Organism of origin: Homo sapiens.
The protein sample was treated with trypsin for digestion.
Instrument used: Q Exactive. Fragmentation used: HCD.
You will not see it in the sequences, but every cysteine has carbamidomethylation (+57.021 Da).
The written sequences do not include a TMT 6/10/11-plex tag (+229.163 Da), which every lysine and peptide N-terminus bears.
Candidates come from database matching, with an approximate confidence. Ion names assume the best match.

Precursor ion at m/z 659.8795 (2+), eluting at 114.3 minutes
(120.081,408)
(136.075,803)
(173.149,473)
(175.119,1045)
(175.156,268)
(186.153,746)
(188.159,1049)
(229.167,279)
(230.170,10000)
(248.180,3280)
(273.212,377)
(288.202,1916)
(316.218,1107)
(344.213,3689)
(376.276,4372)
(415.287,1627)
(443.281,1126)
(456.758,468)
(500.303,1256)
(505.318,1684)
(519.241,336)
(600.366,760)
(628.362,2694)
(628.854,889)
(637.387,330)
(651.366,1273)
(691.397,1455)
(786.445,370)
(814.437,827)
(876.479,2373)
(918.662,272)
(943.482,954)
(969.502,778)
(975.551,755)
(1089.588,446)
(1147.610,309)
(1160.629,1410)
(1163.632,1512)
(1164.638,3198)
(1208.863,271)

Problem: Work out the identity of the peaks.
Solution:
y1 +K	376.276
y2 +E	505.318
y3 +W	691.397
y5 +GQ	876.479
y6 +V	975.551
b1 +N	344.213
b2 +V	443.281
b3 +G	500.303
b4 +Q	628.362
b5 +W	814.437
b6 +E	943.482
a1	316.218
a2	415.287
a4	600.366
a5	786.445
p-17^2+	651.366
intact tag	230.170

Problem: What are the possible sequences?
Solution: NVGQWEK (prob. 99%)

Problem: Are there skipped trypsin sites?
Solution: The peptide contains none.